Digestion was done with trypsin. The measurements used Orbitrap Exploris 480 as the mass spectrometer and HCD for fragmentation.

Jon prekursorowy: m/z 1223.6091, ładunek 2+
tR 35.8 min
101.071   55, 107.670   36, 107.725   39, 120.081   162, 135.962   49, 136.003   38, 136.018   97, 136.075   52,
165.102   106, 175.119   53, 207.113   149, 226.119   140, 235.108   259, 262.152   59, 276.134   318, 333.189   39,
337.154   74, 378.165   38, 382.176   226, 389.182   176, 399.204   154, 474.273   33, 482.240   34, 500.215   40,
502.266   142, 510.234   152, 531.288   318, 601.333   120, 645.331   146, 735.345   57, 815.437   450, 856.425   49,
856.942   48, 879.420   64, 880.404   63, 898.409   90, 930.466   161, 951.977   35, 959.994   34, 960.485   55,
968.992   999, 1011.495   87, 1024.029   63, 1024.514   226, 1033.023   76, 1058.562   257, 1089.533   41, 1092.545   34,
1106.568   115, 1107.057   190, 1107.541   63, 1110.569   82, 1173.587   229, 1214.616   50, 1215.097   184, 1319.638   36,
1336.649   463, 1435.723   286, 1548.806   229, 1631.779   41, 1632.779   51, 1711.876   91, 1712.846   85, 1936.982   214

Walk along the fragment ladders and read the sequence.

The precursor ion (m/z 1223.6091, charge 2+) has a neutral mass of 2445.204 Da.

y series, read from the C-terminus, starting from water plus a proton (19.018):
y1 175.119: +156.101 = R
y2 262.152: +87.033 = S
y3 333.189: +71.037 = A
y5 531.288: +198.099 = tentatively P + T, order unknown
y6 645.331: +114.043 = N
y8 815.437: +170.106 = tentatively A + V, or G + L/I, order unknown
y9 930.466: +115.029 = D
y10 1058.562: +128.096 = K
y11 1173.587: +115.025 = D
y12 1336.649: +163.062 = Y
y13 1435.723: +99.074 = V
y14 1548.806: +113.083 = L/I
y15 1711.876: +163.070 = Y
y17 1936.982: +225.106 = tentatively P + Q, order unknown
The gap from the last y ion to the whole peptide (MH+) is 509.23, which corresponds to a stretch of undetermined residues

b ladder (N-terminus first), start = proton (1.007):
b2 235.108: +234.101 = tentatively A + Y, or F + S, or H + P, order unknown
b3 382.176: +147.068 = F
b4 510.234: +128.058 = Q
b6 735.345: +225.111 = tentatively P + Q, order unknown
b7 898.409: +163.064 = Y
b8 1011.495: +113.086 = L/I
b9 1110.569: +99.074 = V
b 1631.779: +521.210 = a stretch of undetermined residues

These singly charged ions give only part of the sequence: <gap 234.101>FQ<gap 225.111>YLVYDKD<gap 170.106>N<gap 198.099>ASR. Read L as L or I.

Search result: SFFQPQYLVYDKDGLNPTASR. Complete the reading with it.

- SF: calculated 234.100, observed 234.101
- PQ: calculated 225.111, observed 225.111
- GL: calculated 170.106, observed 170.106
- PT: calculated 198.100, observed 198.099
Total: 2445.196 Da calculated, 2445.204 Da from the precursor.

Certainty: 0.99
Peaks accounted for:
m/z 101.071: Imm-Q
m/z 120.081: Imm-F
m/z 136.075: Imm-Y
m/z 175.119: y1
m/z 207.113: a2
m/z 226.119: int. QP
m/z 235.108: b2
m/z 262.152: y2
m/z 276.134: int. FQ
m/z 333.189: y3
m/z 378.165: int. VYD
m/z 382.176: b3
m/z 389.182: int. PQY
m/z 482.240: a4
m/z 502.266: int. PQYL
m/z 510.234: b4
m/z 531.288: y5
m/z 601.333: int. PQYLV
m/z 645.331: y6
m/z 735.345: b6
m/z 815.437: y8
m/z 880.404: b7-H2O
m/z 898.409: b7
m/z 930.466: y9
m/z 959.994: y17-H2O++
m/z 960.485: y17-NH3++
m/z 968.992: y17++
m/z 1011.495: b8
m/z 1024.029: y18-H2O++
m/z 1024.514: y18-NH3++
m/z 1033.023: y18++
m/z 1058.562: y10
m/z 1092.545: b9-H2O
m/z 1106.568: y19++
m/z 1110.569: b9
m/z 1173.587: y11
m/z 1214.616: p-H2O++
m/z 1215.097: p-NH3++
m/z 1319.638: y12-NH3
m/z 1336.649: y12
m/z 1435.723: y13
m/z 1548.806: y14
m/z 1631.779: b13
m/z 1632.779: b13 M+1
m/z 1711.876: y15
m/z 1936.982: y17